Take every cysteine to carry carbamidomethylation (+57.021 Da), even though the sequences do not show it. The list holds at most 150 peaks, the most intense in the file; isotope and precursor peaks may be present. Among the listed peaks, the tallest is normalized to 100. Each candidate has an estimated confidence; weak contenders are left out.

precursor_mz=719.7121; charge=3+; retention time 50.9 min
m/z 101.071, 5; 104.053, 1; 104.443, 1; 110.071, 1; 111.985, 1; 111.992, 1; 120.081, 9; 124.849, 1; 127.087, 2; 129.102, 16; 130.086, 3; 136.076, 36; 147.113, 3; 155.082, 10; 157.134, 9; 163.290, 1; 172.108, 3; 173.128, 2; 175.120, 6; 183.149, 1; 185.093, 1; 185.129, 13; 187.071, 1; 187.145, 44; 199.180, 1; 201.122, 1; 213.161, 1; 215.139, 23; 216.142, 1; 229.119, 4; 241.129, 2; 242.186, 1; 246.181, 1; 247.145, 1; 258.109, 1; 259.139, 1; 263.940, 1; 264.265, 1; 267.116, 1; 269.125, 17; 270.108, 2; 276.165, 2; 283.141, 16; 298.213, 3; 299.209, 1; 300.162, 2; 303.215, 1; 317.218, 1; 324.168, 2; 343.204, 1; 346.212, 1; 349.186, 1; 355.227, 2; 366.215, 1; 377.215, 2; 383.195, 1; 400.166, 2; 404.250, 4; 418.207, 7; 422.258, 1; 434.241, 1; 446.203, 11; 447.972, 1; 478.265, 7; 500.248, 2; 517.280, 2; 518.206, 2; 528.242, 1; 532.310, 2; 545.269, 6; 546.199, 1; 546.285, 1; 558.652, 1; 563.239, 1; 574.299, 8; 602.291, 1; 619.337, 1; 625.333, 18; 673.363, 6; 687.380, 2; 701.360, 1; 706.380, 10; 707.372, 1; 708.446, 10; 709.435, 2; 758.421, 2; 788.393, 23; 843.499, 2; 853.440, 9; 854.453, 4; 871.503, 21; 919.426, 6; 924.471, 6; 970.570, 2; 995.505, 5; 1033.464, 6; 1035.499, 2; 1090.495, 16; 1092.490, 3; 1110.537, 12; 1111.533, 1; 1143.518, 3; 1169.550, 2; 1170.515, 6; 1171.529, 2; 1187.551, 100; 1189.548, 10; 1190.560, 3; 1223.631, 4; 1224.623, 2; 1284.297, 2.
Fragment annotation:
  175.120 y1 +R
  276.165 y2 +T
  377.215 y3 +T
  478.265 y4 +T
  625.333 y5 +F
  788.393 y6 +Y
  919.426 y7 +M
  1033.464 y8 +N
  1090.495 y9 +G
  1187.551 y10 +P
  185.129 b2 +IA
  298.213 b3 +I
  708.446 b7
  871.503 b8 +Y
  970.570 b9 +V
  259.139 y2-NH3
  1169.550 y10-H2O
  1170.515 y10-NH3
  346.212 b7-NH3++
  157.134 a2
  127.087 internal-PG-CO
  155.082 internal-PG
  242.186 internal-IK
  269.125 internal-PGN
  283.141 internal-PGQ
  400.166 internal-PGNM
  446.203 internal-PGQY
  545.269 internal-PGQYV
  101.071 imm(Q)
  104.053 imm(M)
  120.081 imm(F)
  136.076 imm(Y)
Match: IAIKPGQYVPGNMYFTTTR
ID confidence: secure, 99%
Monoisotopic mass: 2156.1088 Da
Precursor error: +2.6 ppm
Intensity explained: 58%
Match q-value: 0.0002
From protein: Tyrosine phenol-lyase (tpl, S6A8K6)
Location: 112-130
Precursor neutral mass: 2156.114 Da
Another precursor seems to contribute: TLIDAAFSSGASAVK/2 at m/z 719.39, with y1 147.113, b2 215.139, y2 246.181, y3 317.218, y4 404.250, y6 532.310, y7 619.337, y9 853.440, y12 1110.537, y13 1223.631

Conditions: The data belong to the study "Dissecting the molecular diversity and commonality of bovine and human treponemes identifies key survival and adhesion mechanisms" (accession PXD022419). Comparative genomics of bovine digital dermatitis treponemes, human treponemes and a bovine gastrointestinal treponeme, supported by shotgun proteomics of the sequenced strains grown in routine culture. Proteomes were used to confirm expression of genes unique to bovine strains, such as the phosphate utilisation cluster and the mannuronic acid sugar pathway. Sample conditions: organism: Treponema pedis; material: cell pellet. Cleavage enzyme: trypsin. Measured on Q Exactive.